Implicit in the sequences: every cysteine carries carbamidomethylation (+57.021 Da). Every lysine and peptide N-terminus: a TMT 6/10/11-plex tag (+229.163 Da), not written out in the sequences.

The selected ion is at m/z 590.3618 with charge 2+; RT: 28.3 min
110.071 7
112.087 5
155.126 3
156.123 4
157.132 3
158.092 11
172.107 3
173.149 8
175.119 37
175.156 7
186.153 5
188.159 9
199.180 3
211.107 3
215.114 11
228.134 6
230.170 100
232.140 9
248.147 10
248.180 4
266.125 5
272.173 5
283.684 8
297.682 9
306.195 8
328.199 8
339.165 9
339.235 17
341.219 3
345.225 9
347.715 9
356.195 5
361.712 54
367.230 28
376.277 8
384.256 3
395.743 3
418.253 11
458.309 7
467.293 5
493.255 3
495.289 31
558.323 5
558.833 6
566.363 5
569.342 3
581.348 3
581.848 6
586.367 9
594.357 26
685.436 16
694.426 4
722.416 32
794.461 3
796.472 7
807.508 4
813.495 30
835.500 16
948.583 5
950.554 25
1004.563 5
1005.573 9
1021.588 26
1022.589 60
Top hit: HQVQLLGR (confidence 99%)
Precursor error: +0.3 ppm
Bonds covered: 7 of 7
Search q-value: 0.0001
Precursor neutral mass: 1178.709 Da
Peak identities:
110.071  imm H
112.087  imm R-NH3
158.092  y1-NH3
175.119  y1
215.114  y2-NH3
228.134  int(QV)
230.170  tag ion
232.140  y2
328.199  y3-NH3
339.235  a1
341.219  int(VQL)
345.225  y3
356.195  int(QVQ)
361.712  b4^2+
367.230  b1
418.253  b5^2+
458.309  y4
467.293  a2
495.289  b2
566.363  a3
569.342  y5-NH3
581.848  parent-NH3^2+
586.367  y5
594.357  b3
685.436  y6
722.416  b4
796.472  y7-NH3
807.508  a5
813.495  y7
835.500  b5
948.583  b6

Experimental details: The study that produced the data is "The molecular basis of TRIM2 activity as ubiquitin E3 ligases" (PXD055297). Organisms in this study: Homo sapiens and Mus musculus. Conditions of this sample: method: TMT isobaric labelling, high pH reversed-phase fractionation, nanoLC-MS/MS DDA; fraction: fraction 11. Protein cleavage by trypsin. The fragments were produced by HCD.